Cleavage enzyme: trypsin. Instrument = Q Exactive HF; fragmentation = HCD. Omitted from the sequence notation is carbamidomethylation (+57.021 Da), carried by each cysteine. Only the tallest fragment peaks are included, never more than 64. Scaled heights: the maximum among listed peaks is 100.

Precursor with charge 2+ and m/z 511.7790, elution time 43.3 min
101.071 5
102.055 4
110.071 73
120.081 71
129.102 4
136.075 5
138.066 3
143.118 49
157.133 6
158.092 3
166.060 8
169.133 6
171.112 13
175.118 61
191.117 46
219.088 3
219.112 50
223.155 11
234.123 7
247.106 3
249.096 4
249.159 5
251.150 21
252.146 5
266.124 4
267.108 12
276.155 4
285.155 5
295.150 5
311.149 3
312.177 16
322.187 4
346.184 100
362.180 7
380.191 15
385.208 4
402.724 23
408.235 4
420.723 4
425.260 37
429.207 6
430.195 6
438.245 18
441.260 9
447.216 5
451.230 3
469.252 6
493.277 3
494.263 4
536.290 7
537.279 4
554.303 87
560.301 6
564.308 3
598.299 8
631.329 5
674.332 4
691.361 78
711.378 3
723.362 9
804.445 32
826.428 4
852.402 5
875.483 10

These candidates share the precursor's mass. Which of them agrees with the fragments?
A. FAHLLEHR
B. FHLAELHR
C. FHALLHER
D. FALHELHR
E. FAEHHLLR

Answer: D
Count the b and y ions that match: 10 for A, 9 for B, 5 for C, 14 for D and 6 for E.

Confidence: 99%
Interpreted peaks:
- 102.055: imm E
- 110.071: imm H
- 120.081: imm F
- 158.092: y1-NH3
- 175.118: y1
- 191.117: a2
- 219.112: b2
- 223.155: internal LH-CO
- 249.096: internal HE-H2O
- 251.150: internal LH
- 267.108: internal HE
- 295.150: y2-NH3
- 312.177: y2
- 322.187: internal ALH
- 346.184: y5^2+
- 362.180: internal LHE-H2O
- 380.191: internal LHE
- 402.724: y6^2+
- 408.235: y3-NH3
- 425.260: y3
- 438.245: y7^2+
- 441.260: a4
- 451.230: internal ALHE
- 469.252: b4
- 493.277: internal LHEL
- 536.290: y4-H2O
- 537.279: y4-NH3
- 554.303: y4
- 598.299: b5
- 674.332: y5-NH3
- 691.361: y5
- 711.378: b6
- 804.445: y6
- 875.483: y7